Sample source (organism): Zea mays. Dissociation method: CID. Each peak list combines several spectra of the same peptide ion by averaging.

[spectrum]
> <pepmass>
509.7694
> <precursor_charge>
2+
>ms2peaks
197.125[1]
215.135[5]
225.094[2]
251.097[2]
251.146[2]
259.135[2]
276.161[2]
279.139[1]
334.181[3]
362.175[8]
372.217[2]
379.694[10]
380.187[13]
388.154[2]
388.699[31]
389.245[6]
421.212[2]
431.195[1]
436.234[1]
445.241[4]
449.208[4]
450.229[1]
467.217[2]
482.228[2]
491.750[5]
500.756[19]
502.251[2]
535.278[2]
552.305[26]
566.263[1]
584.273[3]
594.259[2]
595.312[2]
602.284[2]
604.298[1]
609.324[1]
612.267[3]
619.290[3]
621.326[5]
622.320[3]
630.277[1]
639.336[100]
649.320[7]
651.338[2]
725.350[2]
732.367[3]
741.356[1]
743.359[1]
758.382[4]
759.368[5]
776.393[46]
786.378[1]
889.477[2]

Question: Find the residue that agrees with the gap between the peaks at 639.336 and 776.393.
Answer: Gap: 137.057 | Match: histidine (H) | Residue mass: 137.059

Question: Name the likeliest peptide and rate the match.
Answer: EIHSYLTR [99%]

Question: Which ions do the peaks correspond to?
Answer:
ion	m/z
a2	215.135
internal-HS	225.094
internal-SY	251.097
internal-IH	251.146
y2-NH3	259.135
y2	276.161
b3-H2O	362.175
y3-NH3	372.217
y6-H2O++	379.694
b3	380.187
internal-HSY	388.154
y6++	388.699
y3	389.245
y7-H2O++	436.234
y7++	445.241
b4-H2O	449.208
b4	467.217
parent-H2O++	500.756
y4-NH3	535.278
y4	552.305
a5	602.284
b5-H2O	612.267
y5-H2O	621.326
y5-H2O isotope	622.320
b5	630.277
y5	639.336
b6-H2O	725.350
b6	743.359
y6-H2O	758.382
y6-NH3	759.368
y6	776.393
y7	889.477

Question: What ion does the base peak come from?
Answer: At m/z 639.336 the ion is y5, which denotes the last 5 residues (SYLTR), charge 1+.